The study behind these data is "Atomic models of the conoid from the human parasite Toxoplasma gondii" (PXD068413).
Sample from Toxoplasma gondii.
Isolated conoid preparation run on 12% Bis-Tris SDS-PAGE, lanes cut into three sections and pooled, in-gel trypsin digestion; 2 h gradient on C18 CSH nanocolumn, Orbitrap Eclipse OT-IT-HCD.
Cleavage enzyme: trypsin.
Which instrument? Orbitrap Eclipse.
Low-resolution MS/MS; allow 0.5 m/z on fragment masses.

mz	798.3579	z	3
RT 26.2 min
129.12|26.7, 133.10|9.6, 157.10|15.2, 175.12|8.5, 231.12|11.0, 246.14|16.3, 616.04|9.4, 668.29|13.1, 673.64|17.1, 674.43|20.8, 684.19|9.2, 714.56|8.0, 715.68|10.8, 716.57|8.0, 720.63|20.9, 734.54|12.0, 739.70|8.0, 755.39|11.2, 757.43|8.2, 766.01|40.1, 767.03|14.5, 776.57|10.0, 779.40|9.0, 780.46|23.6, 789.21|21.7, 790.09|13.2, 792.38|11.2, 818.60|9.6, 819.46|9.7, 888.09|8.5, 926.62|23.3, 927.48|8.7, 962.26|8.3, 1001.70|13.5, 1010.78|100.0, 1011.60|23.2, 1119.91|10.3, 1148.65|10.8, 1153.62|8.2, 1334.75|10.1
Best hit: GVGC[+57.0215]PASEETAGEATETGDRGDVK, probability 90%
Precursor mass error: +2.9 ppm
Bonds covered: 9 of 23
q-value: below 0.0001
Protein: TPPC8 first Ig-like domain-containing protein (TGME49_214610, S8GDL9)
Position in protein: 2218-2241
Protein's organism: Toxoplasma gondii
Residues the ladder does not order: G3-C4, S7-E8, E9-A11, G12-E13, A14-D22, V23-K24
Assigned peaks: a2 or y1-H2O (129.12); b2 (157.10); y2 (246.14); y13++ or y20-H2O+++ (668.29); y23+++ (779.40); parent-H2O+++ (792.38); y16++ (818.60); y18++ (926.62); y19++ (962.26); y20-H2O++ (1001.70); y20++ (1010.78); y11 (1148.65); y13 (1334.75)